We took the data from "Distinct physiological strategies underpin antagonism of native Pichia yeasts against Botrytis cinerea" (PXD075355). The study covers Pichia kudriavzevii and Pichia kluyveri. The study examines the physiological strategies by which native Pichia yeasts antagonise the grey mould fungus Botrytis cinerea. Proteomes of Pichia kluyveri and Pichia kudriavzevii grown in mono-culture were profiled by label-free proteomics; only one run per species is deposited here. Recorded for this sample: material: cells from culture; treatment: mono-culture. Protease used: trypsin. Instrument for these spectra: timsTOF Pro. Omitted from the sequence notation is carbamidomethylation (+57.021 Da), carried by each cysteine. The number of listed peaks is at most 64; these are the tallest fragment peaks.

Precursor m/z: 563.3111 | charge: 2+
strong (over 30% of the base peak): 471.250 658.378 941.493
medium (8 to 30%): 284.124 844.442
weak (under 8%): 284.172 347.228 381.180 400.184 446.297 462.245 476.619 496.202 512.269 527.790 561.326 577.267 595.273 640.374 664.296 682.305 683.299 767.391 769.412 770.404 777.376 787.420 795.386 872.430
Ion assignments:
284.124 int(PGE)
347.228 y3+
446.297 y4+
462.245 y9-H2O++
471.250 y9++
496.202 int(PGEPD)
512.269 int(PDVSL)
527.790 y10++
561.326 y5+
595.273 int(PGEPDV)
658.378 y6+
769.412 y7-H2O+
787.420 y7+
844.442 y8+
941.493 y9+
First choice: AIPGEPDVSLK, 99%
Calculated monoisotopic mass: 1124.6077 Da | Error: -0.1 ppm | Share of listed intensity explained: 92% | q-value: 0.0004 | Organism: Pichia kluyveri | Measured neutral mass: 1124.608 Da | Order not fixed by the main ion series: S9-K11